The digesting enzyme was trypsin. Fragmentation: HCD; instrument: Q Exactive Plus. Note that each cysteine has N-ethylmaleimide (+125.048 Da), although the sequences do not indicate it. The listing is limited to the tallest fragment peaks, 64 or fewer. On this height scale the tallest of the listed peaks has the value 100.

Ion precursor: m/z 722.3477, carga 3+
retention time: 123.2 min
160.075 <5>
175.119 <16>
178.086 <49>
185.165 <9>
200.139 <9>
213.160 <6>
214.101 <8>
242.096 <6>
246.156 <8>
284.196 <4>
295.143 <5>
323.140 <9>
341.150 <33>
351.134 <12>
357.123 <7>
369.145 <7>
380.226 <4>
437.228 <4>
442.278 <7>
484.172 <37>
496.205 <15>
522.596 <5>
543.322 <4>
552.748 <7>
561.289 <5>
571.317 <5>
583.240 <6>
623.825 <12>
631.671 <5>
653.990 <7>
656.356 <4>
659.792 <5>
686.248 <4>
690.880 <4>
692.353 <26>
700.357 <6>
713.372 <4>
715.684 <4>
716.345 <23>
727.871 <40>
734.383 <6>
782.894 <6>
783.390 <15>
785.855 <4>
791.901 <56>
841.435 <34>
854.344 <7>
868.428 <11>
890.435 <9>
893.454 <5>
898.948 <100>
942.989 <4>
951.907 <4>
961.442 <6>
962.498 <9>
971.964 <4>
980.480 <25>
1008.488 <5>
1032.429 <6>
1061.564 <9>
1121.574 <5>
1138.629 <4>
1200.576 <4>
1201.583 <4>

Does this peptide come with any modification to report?
Yes, the peptide has acetylation on the N-terminus.

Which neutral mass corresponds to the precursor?
2164.021 Da, calculated as (m/z − 1.00728) × 3.

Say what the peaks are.
y1 +R (175.119), y6++ (380.226), y11++ (623.825), y12++ +H (692.353), y13++ +A (727.871), y14++ +Q (791.901), y15++ +V (841.435), y15+++ (561.289), y16++ +D (898.948), y17++ +Y (980.480), y17+++ (653.990), b2 +[Acetyl]-YY (369.145), b3 +D (484.172), b4 +V (583.240), y14-H2O++ (782.894), y14-NH3++ (783.390), y16-NH3++ (890.435), y17-NH3++ (971.964), b2-H2O (351.134), a1 (178.086), a2 (341.150), p-H2O+++ (716.345), internal VL-CO (185.165), internal VL (213.160)

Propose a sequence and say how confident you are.
[Acetyl]-YYDVQAHSAAEEESVLRR
Estimated confidence: 0.85
Competing matches: none found